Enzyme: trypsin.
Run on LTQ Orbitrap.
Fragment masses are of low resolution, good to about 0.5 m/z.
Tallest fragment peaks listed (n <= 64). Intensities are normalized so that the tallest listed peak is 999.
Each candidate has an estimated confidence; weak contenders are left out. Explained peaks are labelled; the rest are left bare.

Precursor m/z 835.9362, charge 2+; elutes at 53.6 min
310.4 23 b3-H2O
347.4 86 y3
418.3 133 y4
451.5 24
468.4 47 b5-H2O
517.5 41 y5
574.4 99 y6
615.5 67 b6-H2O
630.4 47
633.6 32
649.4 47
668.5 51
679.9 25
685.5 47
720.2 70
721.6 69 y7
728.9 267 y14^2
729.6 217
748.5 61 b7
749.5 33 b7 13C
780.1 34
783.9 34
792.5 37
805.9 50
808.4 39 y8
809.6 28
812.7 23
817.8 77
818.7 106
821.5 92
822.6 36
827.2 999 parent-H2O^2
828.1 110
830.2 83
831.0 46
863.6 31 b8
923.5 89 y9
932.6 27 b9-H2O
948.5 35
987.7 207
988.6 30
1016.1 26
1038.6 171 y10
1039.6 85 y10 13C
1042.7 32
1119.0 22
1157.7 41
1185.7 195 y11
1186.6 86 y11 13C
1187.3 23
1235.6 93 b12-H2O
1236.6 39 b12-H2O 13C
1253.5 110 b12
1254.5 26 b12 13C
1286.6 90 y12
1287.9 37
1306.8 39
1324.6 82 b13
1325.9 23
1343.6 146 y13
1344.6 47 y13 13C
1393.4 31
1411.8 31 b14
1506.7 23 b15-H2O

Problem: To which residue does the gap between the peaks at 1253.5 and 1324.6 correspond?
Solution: The residue mass of alanine (A) is 71.0, which matches the gap of 71.1.

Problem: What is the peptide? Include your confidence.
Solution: ITLGTFDDSFGVASLK
Conf.: 0.99